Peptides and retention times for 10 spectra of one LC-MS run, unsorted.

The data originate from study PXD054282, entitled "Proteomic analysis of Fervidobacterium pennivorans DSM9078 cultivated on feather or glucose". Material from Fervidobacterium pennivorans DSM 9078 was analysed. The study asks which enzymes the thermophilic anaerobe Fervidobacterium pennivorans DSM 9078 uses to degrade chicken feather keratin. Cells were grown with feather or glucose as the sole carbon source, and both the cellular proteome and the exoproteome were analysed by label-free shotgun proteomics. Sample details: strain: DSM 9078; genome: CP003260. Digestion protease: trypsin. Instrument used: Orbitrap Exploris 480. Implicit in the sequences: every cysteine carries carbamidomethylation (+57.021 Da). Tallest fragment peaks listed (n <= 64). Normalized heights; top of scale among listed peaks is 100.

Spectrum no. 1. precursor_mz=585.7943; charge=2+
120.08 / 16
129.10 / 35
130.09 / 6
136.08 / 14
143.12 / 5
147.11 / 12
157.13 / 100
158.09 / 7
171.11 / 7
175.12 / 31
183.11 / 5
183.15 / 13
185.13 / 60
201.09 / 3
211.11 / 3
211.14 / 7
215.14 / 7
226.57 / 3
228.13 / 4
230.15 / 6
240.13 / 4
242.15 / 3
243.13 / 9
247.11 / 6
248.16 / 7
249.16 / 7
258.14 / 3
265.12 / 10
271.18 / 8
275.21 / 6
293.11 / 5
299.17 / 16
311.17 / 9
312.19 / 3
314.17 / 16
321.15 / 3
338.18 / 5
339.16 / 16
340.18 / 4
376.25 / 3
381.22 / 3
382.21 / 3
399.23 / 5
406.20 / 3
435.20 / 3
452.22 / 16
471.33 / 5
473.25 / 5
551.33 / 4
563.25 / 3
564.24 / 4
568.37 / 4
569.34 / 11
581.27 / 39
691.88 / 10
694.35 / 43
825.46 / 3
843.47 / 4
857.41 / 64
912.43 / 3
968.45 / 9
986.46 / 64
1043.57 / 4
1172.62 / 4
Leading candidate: ALEYIENYR (0.99)
Peak labels:
mz,ion
136.08,Y immonium
157.13,a2
158.09,y1-NH3
175.12,y1
185.13,b2
215.14,int(LE-CO)
243.13,int(LE)
265.12,int(EY-CO)
293.11,int(EY)
314.17,b3
321.15,y2-NH3
338.18,y2
339.16,y5-NH3++
406.20,int(LEY)
435.20,y3-NH3
452.22,y3
563.25,y4-H2O
564.24,y4-NH3
581.27,y4
694.35,y5
857.41,y6
968.45,y7-H2O
986.46,y7
Recorded at 52.0 min

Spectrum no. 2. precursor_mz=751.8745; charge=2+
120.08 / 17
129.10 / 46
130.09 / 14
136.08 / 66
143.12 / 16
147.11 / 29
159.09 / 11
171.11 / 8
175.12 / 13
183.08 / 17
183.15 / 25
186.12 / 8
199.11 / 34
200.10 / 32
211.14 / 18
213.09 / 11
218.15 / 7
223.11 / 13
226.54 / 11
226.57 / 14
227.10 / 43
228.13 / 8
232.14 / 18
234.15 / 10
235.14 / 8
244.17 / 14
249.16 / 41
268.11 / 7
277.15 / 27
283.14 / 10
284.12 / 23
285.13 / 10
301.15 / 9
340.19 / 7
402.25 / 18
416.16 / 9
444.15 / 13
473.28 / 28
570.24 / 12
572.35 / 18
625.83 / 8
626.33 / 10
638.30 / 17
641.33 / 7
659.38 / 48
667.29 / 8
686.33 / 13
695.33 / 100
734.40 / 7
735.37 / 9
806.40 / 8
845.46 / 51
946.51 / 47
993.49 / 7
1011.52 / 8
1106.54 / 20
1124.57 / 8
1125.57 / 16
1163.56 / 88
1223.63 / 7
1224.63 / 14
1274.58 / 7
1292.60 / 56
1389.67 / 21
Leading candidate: IPEGCTWSVAGIGR (0.99)
Peak labels:
mz,ion
143.12,int(VA-CO)
159.09,W immonium
171.11,int(VA)
175.12,y1
183.15,a2
199.11,int(PE-CO)
211.14,b2
227.10,int(PE)
228.13,int(VAG)
232.14,y2
284.12,int(PEG)
340.19,b3
402.25,y4
444.15,int(PEGC)
473.28,y5
572.35,y6
659.38,y7
686.33,y13-H2O++
695.33,y13++
845.46,y8
946.51,y9
1106.54,y10
1163.56,y11
1274.58,y12-H2O
1292.60,y12
1389.67,y13
Recorded at 67.2 min

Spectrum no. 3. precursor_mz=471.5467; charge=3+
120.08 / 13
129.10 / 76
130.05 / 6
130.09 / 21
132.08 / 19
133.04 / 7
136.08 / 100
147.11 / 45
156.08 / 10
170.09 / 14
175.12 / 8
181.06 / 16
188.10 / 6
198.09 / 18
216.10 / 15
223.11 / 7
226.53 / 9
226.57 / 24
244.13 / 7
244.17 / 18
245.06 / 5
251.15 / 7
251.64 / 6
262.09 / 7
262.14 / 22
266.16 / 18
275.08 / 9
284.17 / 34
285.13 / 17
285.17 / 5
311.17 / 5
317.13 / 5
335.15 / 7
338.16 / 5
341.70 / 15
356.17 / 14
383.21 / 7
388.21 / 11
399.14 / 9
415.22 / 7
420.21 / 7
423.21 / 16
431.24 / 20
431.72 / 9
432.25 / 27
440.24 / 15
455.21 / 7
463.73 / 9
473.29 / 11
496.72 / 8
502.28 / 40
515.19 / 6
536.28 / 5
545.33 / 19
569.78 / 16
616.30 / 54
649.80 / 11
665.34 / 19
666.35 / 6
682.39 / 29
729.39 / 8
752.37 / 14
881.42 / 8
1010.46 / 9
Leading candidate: NCKEESYAFHK (0.99)
Peak labels:
mz,ion
120.08,F immonium
129.10,y1-H2O
130.09,y1-NH3
133.04,C(cam) immonium
136.08,Y immonium
147.11,y1
251.64,y4++
266.16,y2-H2O
275.08,b2
284.17,y2
356.17,int(AFH)
431.24,y3
496.72,y8-H2O++
502.28,y4
515.19,b4-NH3
569.78,y9++
649.80,y10++
665.34,y5
752.37,y6
881.42,y7
1010.46,y8
Recorded at 17.6 min

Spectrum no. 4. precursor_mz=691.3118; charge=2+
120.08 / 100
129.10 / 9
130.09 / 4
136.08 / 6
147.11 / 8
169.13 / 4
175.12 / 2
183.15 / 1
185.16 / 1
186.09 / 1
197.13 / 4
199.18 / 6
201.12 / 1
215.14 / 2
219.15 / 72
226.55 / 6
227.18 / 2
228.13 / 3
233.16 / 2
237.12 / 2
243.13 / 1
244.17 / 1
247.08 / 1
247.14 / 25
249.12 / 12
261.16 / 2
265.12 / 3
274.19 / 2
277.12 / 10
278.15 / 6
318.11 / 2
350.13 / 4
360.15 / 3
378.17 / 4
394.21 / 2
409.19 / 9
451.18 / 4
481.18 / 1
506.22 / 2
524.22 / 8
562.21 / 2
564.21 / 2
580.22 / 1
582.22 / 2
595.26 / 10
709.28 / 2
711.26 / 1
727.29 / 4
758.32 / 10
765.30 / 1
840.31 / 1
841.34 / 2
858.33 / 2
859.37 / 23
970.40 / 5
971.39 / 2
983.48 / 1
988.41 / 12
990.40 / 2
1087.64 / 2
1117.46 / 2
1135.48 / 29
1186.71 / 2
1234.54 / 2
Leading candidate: FVFETYADMMK (0.99)
Peak labels:
mz,ion
120.08,F immonium
129.10,y1-H2O
130.09,y1-NH3
136.08,Y immonium
147.11,y1
219.15,a2
237.12,int(TY-CO)
247.14,b2
249.12,int(FE-CO)
265.12,int(TY)
277.12,int(FE)
278.15,y2
318.11,int(ADM)
350.13,int(YAD)
360.15,int(FET-H2O)
378.17,int(FET)
394.21,b3
409.19,y3
451.18,int(TYAD)
481.18,int(YADM)
524.22,y4
595.26,y5
758.32,y6
859.37,y7
970.40,y8-H2O
971.39,y8-NH3
988.41,y8
1117.46,y9-H2O
1135.48,y9
1234.54,y10
Recorded at 84.8 min

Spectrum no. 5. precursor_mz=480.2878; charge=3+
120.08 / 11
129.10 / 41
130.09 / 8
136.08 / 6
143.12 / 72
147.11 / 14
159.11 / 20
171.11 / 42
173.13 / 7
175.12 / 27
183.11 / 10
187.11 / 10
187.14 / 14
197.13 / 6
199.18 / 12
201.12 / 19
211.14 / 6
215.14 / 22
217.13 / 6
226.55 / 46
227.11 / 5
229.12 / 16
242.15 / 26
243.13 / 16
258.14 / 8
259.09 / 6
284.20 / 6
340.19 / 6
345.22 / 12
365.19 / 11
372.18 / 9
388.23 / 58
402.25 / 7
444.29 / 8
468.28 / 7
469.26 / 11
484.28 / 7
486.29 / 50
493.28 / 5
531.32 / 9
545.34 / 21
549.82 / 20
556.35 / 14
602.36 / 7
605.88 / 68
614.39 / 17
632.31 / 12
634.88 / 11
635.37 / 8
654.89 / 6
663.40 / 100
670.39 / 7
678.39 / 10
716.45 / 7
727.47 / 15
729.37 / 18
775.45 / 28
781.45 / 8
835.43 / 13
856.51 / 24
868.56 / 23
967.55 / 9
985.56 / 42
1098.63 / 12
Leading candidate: VAGLIEEIKPLEK (0.99)
Peak labels:
mz,ion
129.10,y1-H2O
130.09,y1-NH3
143.12,a2
147.11,y1
171.11,b2
242.15,int(AGL)
258.14,y2-H2O
284.20,int(GLI)
340.19,int(PLE)
372.18,int(IEE)
468.28,y4-H2O
484.28,y8-H2O++
486.29,y4
493.28,y8++
549.82,y9++
614.39,y5
634.88,y11++
670.39,y12++
727.47,y6
856.51,y7
967.55,y8-H2O
985.56,y8
Likely co-fragmented peptide: IDVSRPIITVVAR, charge 3, m/z 480.29; its peaks: y1 175.12, b2 229.12, y3 345.22, y4 444.29, y5 545.34, y8 868.56
Recorded at 62.0 min

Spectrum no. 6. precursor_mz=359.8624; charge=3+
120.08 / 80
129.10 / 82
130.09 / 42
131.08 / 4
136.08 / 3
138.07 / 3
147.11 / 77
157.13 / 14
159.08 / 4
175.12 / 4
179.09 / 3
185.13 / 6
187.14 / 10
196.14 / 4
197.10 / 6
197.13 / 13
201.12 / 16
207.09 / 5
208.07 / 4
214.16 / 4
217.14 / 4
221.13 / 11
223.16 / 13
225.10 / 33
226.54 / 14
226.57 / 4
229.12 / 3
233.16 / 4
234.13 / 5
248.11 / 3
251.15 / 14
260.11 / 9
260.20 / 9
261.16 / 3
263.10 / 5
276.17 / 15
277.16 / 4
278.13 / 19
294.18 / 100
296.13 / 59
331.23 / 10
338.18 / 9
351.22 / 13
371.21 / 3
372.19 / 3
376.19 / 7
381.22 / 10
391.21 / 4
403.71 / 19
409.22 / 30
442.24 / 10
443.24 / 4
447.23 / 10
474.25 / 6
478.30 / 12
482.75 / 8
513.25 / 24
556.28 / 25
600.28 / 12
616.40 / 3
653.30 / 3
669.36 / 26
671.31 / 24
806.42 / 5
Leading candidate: IASHIFDFK (0.99)
Peak labels:
mz,ion
120.08,F immonium
129.10,y1-H2O
130.09,y1-NH3
131.08,int(AS-CO)
147.11,y1
157.13,a2
159.08,int(AS)
185.13,b2
197.10,int(SH-CO)
207.09,int(SH-H2O)
223.16,int(HI-CO)
225.10,int(SH)
233.16,int(IF-CO)
251.15,int(HI)
261.16,int(IF)
263.10,int(FD)
276.17,y2-H2O
277.16,y2-NH3
278.13,int(ASH-H2O)
294.18,y2
296.13,int(ASH)
338.18,int(SHI)
376.19,int(IFD)
381.22,a4
391.21,b4-H2O
403.71,y6++
409.22,b4
447.23,y7++
482.75,y8++
513.25,int(HIFD)
556.28,y4
669.36,b6
806.42,y6
Recorded at 52.6 min

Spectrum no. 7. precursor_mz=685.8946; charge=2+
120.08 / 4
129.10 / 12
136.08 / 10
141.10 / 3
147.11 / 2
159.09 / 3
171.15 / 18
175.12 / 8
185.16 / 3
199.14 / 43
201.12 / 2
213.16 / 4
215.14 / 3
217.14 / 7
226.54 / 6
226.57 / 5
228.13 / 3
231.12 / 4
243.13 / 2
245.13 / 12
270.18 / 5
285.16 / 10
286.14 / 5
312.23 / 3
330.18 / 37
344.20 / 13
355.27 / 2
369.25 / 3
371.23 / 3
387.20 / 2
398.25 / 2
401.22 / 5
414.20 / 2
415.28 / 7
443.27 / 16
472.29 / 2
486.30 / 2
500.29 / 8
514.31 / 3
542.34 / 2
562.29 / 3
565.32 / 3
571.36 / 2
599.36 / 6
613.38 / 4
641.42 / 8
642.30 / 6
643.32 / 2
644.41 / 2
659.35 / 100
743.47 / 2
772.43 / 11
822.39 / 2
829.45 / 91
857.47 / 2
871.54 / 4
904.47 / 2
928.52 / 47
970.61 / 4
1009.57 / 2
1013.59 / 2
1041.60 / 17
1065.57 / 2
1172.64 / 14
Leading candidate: VVMLVGIPGTSAAR (0.99)
Peak labels:
mz,ion
171.15,a2
175.12,y1
185.16,int(LV-CO)
199.14,b2
213.16,int(LV)
217.14,int(ML-CO)
231.12,int(VM)
245.13,int(ML)
270.18,int(LVG)
330.18,b3
344.20,int(VML)
401.22,int(MLVG)
414.20,int(PGTSA)
415.28,a4
443.27,b4
542.34,b5
562.29,y6
571.36,a6
599.36,b6
659.35,y7
772.43,y8
829.45,y9
928.52,y10
1041.60,y11
1172.64,y12
Recorded at 73.5 min

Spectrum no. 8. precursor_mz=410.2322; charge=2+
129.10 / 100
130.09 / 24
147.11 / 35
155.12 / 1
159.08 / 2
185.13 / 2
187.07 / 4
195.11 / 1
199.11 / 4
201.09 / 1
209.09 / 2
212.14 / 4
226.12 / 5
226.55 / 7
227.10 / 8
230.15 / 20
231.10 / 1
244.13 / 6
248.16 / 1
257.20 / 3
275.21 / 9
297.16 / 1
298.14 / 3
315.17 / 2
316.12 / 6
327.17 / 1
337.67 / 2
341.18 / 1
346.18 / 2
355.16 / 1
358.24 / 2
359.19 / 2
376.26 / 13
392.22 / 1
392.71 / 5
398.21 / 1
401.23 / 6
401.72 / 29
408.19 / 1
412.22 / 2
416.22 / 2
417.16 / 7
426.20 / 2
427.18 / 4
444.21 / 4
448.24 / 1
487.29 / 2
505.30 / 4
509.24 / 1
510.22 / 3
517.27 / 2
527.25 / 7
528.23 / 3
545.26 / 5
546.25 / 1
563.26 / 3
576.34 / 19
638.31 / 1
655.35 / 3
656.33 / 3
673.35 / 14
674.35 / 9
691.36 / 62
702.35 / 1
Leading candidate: KDAETKK (0.99)
Peak labels:
mz,ion
129.10,y1-H2O
130.09,y1-NH3
147.11,y1
159.08,int(DA-CO)
187.07,int(DA)
201.09,int(AE)
212.14,int(TK-H2O)
226.12,b2-H2O
227.10,b2-NH3
230.15,int(TK)
231.10,int(ET)
244.13,b2
257.20,y2-H2O
275.21,y2
297.16,b3-H2O
298.14,b3-NH3
315.17,b3
316.12,int(DAE)
337.67,y6-NH3++
341.18,int(ETK-H2O)
346.18,y6++
358.24,y3-H2O
359.19,int(ETK)
376.26,y3
401.23,prec-H2O++
401.72,prec-NH3++
416.22,a4
417.16,int(DAET)
426.20,b4-H2O
427.18,b4-NH3
444.21,b4
487.29,y4-H2O
505.30,y4
517.27,a5
527.25,b5-H2O
528.23,b5-NH3
545.26,b5
576.34,y5
655.35,b6-H2O
656.33,b6-NH3
673.35,b6
691.36,y6
Recorded at 10.9 min

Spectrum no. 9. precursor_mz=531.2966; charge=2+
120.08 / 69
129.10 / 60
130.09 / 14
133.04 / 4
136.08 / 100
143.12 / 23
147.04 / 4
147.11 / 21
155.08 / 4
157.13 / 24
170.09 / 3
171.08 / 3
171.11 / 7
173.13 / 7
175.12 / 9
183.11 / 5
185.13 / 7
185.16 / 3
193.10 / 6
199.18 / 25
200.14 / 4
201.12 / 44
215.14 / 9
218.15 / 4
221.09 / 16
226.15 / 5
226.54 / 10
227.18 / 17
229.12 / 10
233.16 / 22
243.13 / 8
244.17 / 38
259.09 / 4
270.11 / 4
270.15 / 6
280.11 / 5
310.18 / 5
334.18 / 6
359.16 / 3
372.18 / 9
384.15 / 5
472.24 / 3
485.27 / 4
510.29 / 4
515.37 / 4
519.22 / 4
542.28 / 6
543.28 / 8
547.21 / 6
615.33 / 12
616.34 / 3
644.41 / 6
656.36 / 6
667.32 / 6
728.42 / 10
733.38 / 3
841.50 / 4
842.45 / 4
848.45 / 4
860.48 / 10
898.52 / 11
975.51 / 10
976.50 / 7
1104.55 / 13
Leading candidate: YGLIEEIPK (0.99)
Peak labels:
mz,ion
129.10,y1-H2O
130.09,y1-NH3
136.08,Y immonium
147.11,y1
193.10,a2
221.09,b2
226.15,y2-H2O
244.17,y2
334.18,b3
372.18,int(IEE)
615.33,y5
728.42,y6
841.50,y7
898.52,y8
Recorded at 64.4 min

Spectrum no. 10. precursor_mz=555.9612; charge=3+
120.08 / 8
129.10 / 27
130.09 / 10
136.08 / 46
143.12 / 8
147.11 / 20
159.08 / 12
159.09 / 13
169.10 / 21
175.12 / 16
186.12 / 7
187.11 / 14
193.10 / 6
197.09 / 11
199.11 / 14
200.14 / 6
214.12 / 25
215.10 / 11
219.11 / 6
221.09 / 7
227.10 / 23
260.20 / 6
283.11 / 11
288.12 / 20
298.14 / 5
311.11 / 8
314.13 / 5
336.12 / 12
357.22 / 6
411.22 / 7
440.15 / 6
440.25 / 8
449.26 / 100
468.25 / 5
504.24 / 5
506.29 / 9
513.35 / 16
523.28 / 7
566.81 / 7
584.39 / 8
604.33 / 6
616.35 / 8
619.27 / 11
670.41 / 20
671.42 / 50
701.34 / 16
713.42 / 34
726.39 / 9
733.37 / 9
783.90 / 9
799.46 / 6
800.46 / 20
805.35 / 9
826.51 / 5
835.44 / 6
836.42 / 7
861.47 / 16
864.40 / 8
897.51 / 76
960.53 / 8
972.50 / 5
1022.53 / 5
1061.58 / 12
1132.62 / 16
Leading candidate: VDGYVATVKEAGESLK (0.99)
Peak labels:
mz,ion
129.10,y1-H2O
130.09,y1-NH3
136.08,Y immonium
147.11,y1
187.11,a2
197.09,b2-H2O
215.10,b2
260.20,y2
336.12,int(DGY)
357.22,int(VKE)
566.81,y11++
604.33,y6
616.35,y12++
726.39,y14++
733.37,y7
783.90,y15++
861.47,y8
960.53,y9
1061.58,y10
1132.62,y11
Likely co-fragmented peptide: RMINGEYWDDVDR, charge 3, m/z 556.92; its peaks: y1 175.12, y4 504.24, y5 619.27, b6 701.34, y6 805.35, b7 864.40
Recorded at 50.8 min